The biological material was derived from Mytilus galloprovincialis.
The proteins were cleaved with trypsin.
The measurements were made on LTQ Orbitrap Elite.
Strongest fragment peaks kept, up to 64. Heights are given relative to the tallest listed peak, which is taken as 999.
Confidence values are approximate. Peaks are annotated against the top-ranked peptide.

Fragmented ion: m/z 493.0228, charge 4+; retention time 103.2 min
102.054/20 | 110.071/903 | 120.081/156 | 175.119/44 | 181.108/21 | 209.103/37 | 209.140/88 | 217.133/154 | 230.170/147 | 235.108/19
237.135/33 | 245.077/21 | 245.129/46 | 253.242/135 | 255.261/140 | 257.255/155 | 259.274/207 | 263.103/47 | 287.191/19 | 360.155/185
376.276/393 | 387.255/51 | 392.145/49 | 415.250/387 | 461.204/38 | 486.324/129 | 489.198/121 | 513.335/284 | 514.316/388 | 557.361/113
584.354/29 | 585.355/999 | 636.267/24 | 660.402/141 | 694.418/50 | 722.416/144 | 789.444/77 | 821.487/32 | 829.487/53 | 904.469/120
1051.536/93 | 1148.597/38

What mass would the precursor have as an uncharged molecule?
Take the m/z, subtract 1.00728, multiply what remains by 4, and you get 1968.062 Da.

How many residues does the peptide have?
Number of residues: 13.

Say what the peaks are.
y1: 376.276
y2: 513.335
y3: 660.402
y4: 789.444
y5: 904.469
y6: 1051.536
y7: 1148.597
b1: 287.191
b2: 415.250
b3: 514.316
b4: 585.355
b5: 722.416
b6: 821.487
a2: 387.255
a3: 486.324
a4: 557.361
a5: 694.418
internal AH-CO: 181.108
internal AH: 209.103
internal HV-CO: 209.140
internal PF-CO: 217.133
internal FD-CO: 235.108
internal HV: 237.135
internal DE: 245.077
internal PF: 245.129
internal FD: 263.103
internal PFD: 360.155
internal FDE: 392.145
internal PFDE: 489.198
internal PFDEF: 636.267
immonium E: 102.054
immonium H: 110.071
immonium F: 120.081
whole tag: 230.170

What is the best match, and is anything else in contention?
(tmt)-GQVAHVPFDEFHK(tmt)
Estimated confidence: confident, 99%
Other contenders: n/a

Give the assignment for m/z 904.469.
m/z 904.469 = y5; the last 5 residues (DEFHK), charge 1+.